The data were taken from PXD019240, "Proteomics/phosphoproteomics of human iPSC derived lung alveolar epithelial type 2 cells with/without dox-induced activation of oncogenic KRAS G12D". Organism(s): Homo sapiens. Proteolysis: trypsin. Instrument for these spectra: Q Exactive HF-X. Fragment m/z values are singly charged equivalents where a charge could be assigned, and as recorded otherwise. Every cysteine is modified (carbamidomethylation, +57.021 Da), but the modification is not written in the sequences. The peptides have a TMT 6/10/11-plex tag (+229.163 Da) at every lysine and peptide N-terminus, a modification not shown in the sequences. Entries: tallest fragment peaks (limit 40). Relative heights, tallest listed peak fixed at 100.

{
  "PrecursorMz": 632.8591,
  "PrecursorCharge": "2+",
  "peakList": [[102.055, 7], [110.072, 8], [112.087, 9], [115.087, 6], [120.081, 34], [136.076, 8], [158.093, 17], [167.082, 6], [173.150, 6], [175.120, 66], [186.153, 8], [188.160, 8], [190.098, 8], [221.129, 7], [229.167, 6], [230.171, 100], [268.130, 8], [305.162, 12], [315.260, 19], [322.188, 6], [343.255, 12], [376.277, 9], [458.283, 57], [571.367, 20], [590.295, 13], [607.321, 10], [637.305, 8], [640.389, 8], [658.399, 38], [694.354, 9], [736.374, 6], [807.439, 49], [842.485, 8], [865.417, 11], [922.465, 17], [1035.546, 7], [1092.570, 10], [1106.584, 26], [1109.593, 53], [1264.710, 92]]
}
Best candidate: IDISPSTFR
Confidence: firm
Competing matches: none in contention
Modifications: only the fixed ones
Share of listed intensity explained: 73%
Bond coverage: 7 of 8
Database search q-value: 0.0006
Organism: Homo sapiens
Order taken from the database: P5-S6
Peak assignments: y1 at 175.120, y2 at 322.188, y5 at 607.321, y6 at 694.354, y7 at 807.439, y8 at 922.465, b1 at 343.255, b2 at 458.283, b3 at 571.367, b4 at 658.399, b6 at 842.485, y1-17 at 158.093, y2-17 at 305.162, y5-17 at 590.295, b4-18 at 640.389, a1 at 315.260, precursor at 1264.710, imm. R-17 at 112.087, imm. F at 120.081, whole tag at 230.171